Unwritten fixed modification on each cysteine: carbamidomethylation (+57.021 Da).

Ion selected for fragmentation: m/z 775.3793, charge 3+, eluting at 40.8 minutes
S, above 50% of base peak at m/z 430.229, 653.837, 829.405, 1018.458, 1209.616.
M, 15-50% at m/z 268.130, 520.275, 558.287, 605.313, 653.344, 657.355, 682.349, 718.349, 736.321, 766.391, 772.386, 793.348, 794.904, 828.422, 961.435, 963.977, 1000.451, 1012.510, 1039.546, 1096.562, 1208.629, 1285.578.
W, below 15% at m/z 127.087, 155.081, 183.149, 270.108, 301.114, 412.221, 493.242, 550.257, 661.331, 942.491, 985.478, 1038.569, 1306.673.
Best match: [Delta:H(2)C(2)]-GPSGAPGADGPQGPPGGIGNPGAVGEK
Confidence: 25%
Other candidates: none in contention
Assignments: b3+ 268.13, DGP internal 270.11, GADG internal 301.11, b6+ 493.24, b7+ 550.26, y15++ 653.84, y7+ 657.36, b9+ 736.32, y17++ 766.39, b10+ 793.35, y18++ 794.90, y9+ 828.42, b12-H2O+ 1000.45, b12+ 1018.46, y15+ 1306.67

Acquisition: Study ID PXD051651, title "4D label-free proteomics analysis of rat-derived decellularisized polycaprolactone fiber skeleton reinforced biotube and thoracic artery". The sample derives from Rattus norvegicus. Digestion protease: trypsin. Measured on Orbitrap Fusion (HCD).